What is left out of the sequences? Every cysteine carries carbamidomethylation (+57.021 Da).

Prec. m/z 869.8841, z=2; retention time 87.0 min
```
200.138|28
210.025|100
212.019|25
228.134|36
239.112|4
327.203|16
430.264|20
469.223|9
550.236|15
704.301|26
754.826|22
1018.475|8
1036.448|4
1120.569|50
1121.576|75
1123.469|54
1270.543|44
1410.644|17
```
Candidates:
1. MVTHFSSNGLDSACGR | 0.90
Chemical formula: C70H111N23O25S2
Calculated monoisotopic mass: 1737.7563 Da
Intensity explained: 31%
Ions assigned: [(469.223, "b4"), (550.236, "y5"), (704.301, "y13(2+)"), (754.826, "y14(2+)"), (1036.448, "y10"), (1123.469, "y11"), (1270.543, "y12")]

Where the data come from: Taxonomy: Pseudomonas putida KT2440. The sample: strain: PaW85 (KT2440 isogenic); material: whole cells; genotype: rluA deletion; medium: M9 glucose + casamino acids; time: mid-log phase. Digestion: trypsin. Instrument: LTQ Orbitrap XL.